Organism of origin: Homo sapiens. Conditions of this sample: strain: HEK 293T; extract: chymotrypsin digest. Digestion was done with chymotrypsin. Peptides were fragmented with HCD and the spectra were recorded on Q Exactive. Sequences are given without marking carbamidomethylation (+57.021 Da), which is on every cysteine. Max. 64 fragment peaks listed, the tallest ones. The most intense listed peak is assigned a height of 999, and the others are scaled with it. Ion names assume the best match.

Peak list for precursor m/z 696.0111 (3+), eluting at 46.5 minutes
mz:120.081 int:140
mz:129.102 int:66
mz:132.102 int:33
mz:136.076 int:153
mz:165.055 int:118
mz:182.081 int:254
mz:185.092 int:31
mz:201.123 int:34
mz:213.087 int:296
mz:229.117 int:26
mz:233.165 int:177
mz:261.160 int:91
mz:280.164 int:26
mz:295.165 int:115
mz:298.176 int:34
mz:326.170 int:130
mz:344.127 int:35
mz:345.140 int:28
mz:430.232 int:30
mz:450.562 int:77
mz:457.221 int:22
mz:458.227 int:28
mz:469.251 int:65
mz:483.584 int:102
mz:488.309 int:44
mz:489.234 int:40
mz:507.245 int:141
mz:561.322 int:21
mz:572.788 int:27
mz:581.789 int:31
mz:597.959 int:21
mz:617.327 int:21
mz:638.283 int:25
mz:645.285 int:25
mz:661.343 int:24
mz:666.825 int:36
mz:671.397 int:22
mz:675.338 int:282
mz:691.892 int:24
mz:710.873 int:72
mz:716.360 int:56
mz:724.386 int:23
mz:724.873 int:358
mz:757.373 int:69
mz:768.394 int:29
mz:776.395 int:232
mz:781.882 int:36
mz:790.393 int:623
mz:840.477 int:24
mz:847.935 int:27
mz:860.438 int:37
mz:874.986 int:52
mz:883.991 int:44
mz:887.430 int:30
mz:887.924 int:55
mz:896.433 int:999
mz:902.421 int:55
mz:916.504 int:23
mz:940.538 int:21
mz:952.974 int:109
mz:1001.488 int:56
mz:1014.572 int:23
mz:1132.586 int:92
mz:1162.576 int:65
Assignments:
* 182.08 = y1
* 295.17 = y2
* 507.25 = y4
* 638.28 = y5
* 671.40 = b6
* 469.25 = b8^2
* 675.34 = b11^2
* 724.87 = b12^2
* 790.39 = b13^2
* 896.43 = b15^2
* 952.97 = b16^2
* 489.23 = y4-18
* 666.83 = b11-17^2
* 716.36 = b12-17^2
* 781.88 = b13-17^2
* 887.43 = b15-18^2
* 887.92 = b15-17^2
* 185.09 = internal PD-28
* 201.12 = internal IS
* 213.09 = internal PD
* 229.12 = internal EV
* 326.17 = internal PDL
* 344.13 = internal MPD
* 136.08 = Imm-Y
Ranking:
* RGTISREHPWEVMPDLY	90%
Formula: C93H140N26O27S
Mass error: +0.6 ppm
Cleavages seen: 7 of 16